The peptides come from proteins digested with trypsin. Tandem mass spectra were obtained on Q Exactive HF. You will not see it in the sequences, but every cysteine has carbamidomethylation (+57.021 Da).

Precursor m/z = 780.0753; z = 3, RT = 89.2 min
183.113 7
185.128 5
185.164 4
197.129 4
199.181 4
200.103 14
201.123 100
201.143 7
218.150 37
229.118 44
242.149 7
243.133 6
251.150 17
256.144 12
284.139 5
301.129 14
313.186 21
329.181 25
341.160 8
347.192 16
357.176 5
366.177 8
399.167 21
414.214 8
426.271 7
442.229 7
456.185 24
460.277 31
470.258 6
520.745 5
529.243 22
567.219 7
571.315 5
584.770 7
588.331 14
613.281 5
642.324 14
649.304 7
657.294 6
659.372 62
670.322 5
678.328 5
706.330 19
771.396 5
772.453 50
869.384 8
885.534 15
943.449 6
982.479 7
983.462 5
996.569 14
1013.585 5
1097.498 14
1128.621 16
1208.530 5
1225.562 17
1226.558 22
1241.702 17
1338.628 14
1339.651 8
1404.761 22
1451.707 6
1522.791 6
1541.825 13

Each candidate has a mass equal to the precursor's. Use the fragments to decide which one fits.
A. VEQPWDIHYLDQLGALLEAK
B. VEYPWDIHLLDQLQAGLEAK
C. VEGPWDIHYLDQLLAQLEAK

Candidate C: VEGPWDIHYLDQLLAQLEAK.

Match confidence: near certain
Fragment ions:
ion	m/z
y2	218.150
y3	347.192
y4	460.277
y5	588.331
y6	659.372
y7	772.453
y8	885.534
y9	1013.585
y10	1128.621
y11	1241.702
y12	1404.761
y13	1541.825
b2	229.118
b9	1097.498
y3-H2O	329.181
y5-NH3	571.315
y9-NH3	996.569
a2	201.123
int(LA)	185.128
int(AQ)	200.103
int(QL)	242.149
int(LE)	243.133
int(IH)	251.150
int(PW-CO)	256.144
int(PW)	284.139
int(HY)	301.129
int(LAQ)	313.186
int(GPW)	341.160
int(LDQ)	357.176
int(DIH)	366.177
int(PWD)	399.167
int(IHY)	414.214
int(QLLA)	426.271
int(AQLE)	442.229
int(GPWD)	456.185
int(LDQL)	470.258
int(PWDIH)	649.304